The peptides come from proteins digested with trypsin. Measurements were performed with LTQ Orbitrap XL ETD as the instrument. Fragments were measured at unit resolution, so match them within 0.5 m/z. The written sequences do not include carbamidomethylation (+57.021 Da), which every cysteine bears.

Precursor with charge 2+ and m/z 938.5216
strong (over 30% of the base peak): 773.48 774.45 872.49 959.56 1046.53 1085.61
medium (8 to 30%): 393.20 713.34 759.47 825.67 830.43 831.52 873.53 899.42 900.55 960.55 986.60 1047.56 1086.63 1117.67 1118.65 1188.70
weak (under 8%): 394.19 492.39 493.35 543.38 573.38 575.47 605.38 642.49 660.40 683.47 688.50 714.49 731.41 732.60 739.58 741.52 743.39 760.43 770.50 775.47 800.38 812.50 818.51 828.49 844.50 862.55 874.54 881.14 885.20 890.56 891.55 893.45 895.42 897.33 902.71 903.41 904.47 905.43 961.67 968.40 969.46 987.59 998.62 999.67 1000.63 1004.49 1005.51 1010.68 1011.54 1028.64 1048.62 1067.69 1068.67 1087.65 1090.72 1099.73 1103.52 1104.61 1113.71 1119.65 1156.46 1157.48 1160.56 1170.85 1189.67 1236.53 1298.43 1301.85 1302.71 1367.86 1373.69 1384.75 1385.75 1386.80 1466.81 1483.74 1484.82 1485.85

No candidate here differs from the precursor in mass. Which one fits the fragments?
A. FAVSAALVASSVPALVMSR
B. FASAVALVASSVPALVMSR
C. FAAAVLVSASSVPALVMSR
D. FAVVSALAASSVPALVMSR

Which one? D, FAVVSALAASSVPALVMSR.

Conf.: very high
Fragment assignments: 393.20 [y3+] | 492.39 [y4+] | 605.38 [y5+] | 773.48 [y7+] | 872.49 [y8+] | 959.56 [y9+] | 1046.53 [y10+] | 1117.67 [y11+] | 1188.70 [y12+] | 575.47 [b6+] | 688.50 [b7+] | 759.47 [b8+] | 830.43 [b9+] | 1004.49 [b11+] | 1384.75 [b15+] | 1028.64 [y10-H2O+] | 741.52 [b8-H2O+] | 812.50 [b9-H2O+] | 899.42 [b10-H2O+] | 986.60 [b11-H2O+] | 1085.61 [b12-H2O+] | 660.40 [a7+] | 731.41 [a8+] | 394.19 [y3+ iso1] | 493.35 [y4+ iso1] | 760.43 [b8+ iso1] | 774.45 [y7+ iso1] | 831.52 [b9+ iso1] | 873.53 [y8+ iso1] | 900.55 [b10-H2O+ iso1] | 960.55 [y9+ iso1] | 987.59 [b11-H2O+ iso1] | 1005.51 [b11+ iso1] | 1047.56 [y10+ iso1] | 1086.63 [b12-H2O+ iso1] | 1118.65 [y11+ iso1] | 1189.67 [y12+ iso1] | 1385.75 [b15+ iso1]